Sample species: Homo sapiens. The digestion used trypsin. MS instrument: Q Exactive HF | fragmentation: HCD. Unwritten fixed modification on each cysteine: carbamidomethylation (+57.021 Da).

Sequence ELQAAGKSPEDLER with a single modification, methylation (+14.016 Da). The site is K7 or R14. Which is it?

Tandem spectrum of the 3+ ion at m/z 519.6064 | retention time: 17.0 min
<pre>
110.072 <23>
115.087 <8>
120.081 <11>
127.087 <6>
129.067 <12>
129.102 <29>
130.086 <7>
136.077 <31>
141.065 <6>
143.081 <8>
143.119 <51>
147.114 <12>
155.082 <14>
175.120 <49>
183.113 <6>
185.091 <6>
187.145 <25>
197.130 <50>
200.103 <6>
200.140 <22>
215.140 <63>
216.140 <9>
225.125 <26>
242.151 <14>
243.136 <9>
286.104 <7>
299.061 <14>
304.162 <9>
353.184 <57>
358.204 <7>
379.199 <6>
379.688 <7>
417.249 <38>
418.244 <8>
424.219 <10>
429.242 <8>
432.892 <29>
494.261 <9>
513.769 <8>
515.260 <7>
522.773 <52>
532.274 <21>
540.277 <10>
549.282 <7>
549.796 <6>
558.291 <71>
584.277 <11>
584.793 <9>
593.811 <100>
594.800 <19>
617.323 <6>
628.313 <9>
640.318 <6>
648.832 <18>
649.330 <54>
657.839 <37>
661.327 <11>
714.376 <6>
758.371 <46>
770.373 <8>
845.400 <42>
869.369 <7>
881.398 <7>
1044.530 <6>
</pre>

On the basis of y1 at 175.120, y6 at 758.371 and y7 at 845.400, the site that fits is K7, not R14. Site = K7; peptide = ELQAAGK[+14.0157]SPEDLER.

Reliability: 90%
What each peak is:
ion	m/z
int. AA-CO	115.087
int. AG	129.067
int. AA	143.081
y1	175.120
int. SP	185.091
int. QA	200.103
int. GK[+14.0157]	200.140
a2	215.140
b2-H2O	225.125
int. LQ	242.151
b2	243.136
y2	304.162
b3-H2O	353.184
y6^2	379.688
y3	417.249
b4-H2O	424.219
y8^2	494.261
y9-H2O^2	513.769
y9^2	522.773
y4	532.274
y10-H2O^2	549.282
y10^2	558.291
y11^2	593.811
y12-H2O^2	648.832
y12-NH3^2	649.330
y12^2	657.839
y5	661.327
y13^2	714.376
y6	758.371
y7	845.400
y9	1044.530